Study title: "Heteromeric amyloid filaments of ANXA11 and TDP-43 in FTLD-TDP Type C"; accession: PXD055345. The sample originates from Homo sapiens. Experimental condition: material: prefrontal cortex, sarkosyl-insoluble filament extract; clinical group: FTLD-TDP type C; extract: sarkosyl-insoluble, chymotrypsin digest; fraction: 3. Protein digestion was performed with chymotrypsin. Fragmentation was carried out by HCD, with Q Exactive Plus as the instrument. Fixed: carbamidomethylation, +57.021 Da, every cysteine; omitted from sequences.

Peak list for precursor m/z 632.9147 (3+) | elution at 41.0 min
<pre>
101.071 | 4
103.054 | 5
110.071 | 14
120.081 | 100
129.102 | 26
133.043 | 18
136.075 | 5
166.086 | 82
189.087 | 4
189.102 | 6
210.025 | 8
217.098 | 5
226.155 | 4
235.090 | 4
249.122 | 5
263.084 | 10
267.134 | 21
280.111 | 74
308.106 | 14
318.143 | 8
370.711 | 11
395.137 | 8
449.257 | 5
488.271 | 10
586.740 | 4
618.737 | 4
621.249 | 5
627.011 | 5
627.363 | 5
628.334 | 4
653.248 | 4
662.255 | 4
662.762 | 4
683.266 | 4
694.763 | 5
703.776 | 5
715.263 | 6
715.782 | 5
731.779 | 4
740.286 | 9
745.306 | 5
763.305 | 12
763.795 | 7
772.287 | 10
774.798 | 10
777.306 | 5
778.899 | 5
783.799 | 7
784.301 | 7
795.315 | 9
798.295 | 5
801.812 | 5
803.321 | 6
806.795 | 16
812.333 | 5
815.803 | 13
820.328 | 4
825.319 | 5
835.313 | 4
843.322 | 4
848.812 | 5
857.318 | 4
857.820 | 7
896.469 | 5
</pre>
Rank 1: CFSGM[Oxidation]SDHRYGDGGSTF (prob. 90%)
Calculated monoisotopic mass: 1895.7203 Da
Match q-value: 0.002
Protein: Heterogeneous nuclear ribonucleoprotein H (HNRNPH1, P31943)
Location: 267-283
Precursor neutral mass: 1895.722 Da
Labelled peaks:
  110.071 Imm-H
  120.081 Imm-F
  133.043 a1
  136.075 Imm-Y
  166.086 y1
  189.087 int(ST)
  249.122 y2-H2O
  267.134 y2
  280.111 a2
  308.106 b2
  395.137 b3
  715.263 b12^2+
  772.287 b14^2+
  795.315 y15^2+
  803.321 y8
  806.795 b15-H2O^2+
  815.803 b15^2+
  857.318 b16-H2O^2+
  857.820 b16-NH3^2+